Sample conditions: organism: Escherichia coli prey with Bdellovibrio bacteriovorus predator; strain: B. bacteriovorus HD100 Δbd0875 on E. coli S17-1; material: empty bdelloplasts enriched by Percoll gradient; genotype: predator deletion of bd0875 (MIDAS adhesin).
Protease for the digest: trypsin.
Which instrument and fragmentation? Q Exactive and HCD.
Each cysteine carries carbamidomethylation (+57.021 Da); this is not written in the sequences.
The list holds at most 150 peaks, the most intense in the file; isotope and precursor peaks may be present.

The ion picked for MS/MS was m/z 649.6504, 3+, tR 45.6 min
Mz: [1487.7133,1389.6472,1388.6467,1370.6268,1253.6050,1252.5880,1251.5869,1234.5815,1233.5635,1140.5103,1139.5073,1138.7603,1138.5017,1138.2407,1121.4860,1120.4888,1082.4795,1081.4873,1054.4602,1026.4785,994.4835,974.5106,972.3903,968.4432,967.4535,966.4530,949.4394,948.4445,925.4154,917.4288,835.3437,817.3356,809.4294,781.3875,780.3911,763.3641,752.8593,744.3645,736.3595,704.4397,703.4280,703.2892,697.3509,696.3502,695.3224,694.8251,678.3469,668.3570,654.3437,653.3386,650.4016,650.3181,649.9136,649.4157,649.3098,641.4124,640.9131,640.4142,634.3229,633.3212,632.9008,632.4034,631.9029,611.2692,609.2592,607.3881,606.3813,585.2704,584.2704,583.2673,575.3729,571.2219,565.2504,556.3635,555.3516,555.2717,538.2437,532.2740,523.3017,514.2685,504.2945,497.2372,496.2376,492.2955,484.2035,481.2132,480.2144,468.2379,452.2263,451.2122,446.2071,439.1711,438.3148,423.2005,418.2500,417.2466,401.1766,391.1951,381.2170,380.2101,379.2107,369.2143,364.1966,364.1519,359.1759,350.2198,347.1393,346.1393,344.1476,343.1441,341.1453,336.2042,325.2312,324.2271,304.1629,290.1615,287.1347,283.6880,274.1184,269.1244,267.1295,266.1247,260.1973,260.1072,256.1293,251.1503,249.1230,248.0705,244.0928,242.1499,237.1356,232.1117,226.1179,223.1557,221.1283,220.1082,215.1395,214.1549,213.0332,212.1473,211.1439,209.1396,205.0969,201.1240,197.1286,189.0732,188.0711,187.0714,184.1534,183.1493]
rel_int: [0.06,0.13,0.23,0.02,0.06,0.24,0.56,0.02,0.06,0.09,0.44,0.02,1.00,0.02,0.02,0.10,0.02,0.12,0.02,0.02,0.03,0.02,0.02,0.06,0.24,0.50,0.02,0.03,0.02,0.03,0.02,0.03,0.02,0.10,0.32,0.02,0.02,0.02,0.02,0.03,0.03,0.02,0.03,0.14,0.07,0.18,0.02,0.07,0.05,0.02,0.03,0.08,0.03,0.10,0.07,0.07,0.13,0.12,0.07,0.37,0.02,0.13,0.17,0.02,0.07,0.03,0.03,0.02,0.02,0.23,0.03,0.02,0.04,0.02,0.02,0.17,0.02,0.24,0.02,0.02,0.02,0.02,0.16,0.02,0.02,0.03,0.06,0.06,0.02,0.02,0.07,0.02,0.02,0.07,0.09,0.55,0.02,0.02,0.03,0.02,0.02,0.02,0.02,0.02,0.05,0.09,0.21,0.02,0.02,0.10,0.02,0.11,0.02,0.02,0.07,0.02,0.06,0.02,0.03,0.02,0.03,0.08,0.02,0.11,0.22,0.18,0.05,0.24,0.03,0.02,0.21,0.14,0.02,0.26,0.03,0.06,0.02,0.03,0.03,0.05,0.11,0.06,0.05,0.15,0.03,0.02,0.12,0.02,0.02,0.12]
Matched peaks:
304.1629 y2 +ER
417.2466 y3 +I
532.2740 y4 +D
633.3212 y5 +T
780.3911 y6 +F
966.4530 y8 +GE
1081.4873 y9 +D
1138.5017 y10 +G
1251.5869 y11 +I
1388.6467 y12 +H
694.8251 y12^2
1487.7133 y13 +V
744.3645 y13^2
917.4288 y16^2 +SCV
201.1240 b2 +IS
696.3502 b6
809.4294 b7 +I
287.1347 y2-NH3
514.2685 y4-H2O
763.3641 y6-NH3
948.4445 y8-H2O
1120.4888 y10-H2O
1370.6268 y12-H2O
343.1441 b3-H2O
678.3469 b6-H2O
668.3570 a6
187.0714 int(GE)
209.1396 int(VH-CO)
221.1283 int(FT-CO)
223.1557 int(HI-CO)
232.1117 int(CV-CO)
237.1356 int(VH)
248.0705 int(SC)
249.1230 int(FT)
251.1503 int(HI)
260.1072 int(CV)
336.2042 int(VVH)
346.1393 int(FTD-H2O)
347.1393 int(SCV)
350.2198 int(VHI)
359.1759 int(CVV)
364.1519 int(FTD)
423.2005 int(HIGD)
446.2071 int(SCVV)
496.2376 int(CVVH)
344.1476 b3-H2O+i
418.2500 y3+i
497.2372 int(CVVH)+i
634.3229 y5+i
695.3224 y12^2+i
697.3509 b6+i
781.3875 y6+i
949.4394 y8-H2O+i
967.4535 y8+i
1121.4860 y10-H2O+i
1139.5073 y10+i
1140.5103 y10+2i
1252.5880 y11+i
1389.6472 y12+i
First choice: ISCVVHIGDGEFTDIER
Confidence: firm, 99%
Modified residues: only the fixed ones
Molecular formula: C83H131N23O29S
Monoisotopic mass: 1945.9204 Da
Precursor error: +4.6 ppm
Cleavages seen: 13 of 16
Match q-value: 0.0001
Measured neutral mass: 1945.929 Da
Order not fixed by the main ion series: C3-V4, G10-E11, E16-R17